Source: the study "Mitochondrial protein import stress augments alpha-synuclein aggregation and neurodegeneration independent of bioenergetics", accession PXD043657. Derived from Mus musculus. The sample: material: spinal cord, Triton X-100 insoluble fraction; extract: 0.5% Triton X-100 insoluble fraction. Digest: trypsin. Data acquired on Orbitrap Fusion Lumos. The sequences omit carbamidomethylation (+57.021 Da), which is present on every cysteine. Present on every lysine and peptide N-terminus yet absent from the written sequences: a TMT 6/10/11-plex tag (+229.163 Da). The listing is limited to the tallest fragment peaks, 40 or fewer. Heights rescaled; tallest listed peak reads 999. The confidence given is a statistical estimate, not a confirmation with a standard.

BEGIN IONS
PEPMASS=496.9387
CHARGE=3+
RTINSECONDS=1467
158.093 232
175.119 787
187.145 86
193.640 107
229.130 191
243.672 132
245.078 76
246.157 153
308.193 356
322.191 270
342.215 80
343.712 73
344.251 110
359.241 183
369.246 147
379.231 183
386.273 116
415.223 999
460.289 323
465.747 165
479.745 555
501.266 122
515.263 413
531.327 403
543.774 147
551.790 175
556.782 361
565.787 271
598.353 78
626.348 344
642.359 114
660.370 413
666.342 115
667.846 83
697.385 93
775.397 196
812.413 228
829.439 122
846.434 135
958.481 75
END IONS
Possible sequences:
* RQEADEATLAR (firm, 99%)
Modifications: only the fixed ones; Mass error: +3.2 ppm; Bonds covered: 9 of 10; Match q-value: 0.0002; Protein match: Glial fibrillary acidic protein (Gfap, P03995); Protein positions: 170-180; Order not shown by the fragments: Q2-E3
Ions assigned:
| m/z | ion |
|---|---|
| 415.223 | b(5)++ |
| 175.119 | y(1) |
| 479.745 | b(6)++ |
| 515.263 | b(7)++ |
| 660.370 | y(6) |
| 531.327 | y(5) |
| 556.782 | b(8)-H2O++ |
| 626.348 | b(3)-NH3 |
| 460.289 | y(4) |
| 565.787 | b(8)++ |
| 322.191 | b(3)++ |
| 158.093 | y(1)-NH3 |
| 812.413 | b(5)-NH3 |
| 775.397 | y(7) |
| 229.130 | y(2)-NH3 |
| 359.241 | y(3) |
| 246.157 | y(2) |
| 846.434 | y(8) |
| 829.439 | b(5) |
| 386.273 | b(1) |
| 642.359 | y(6)-H2O |
| 193.640 | b(1)++ |
| 697.385 | b(4)-NH3 |
| 342.215 | y(3)-NH3 |
| 245.078 | internal-DE |
| 958.481 | b(6) |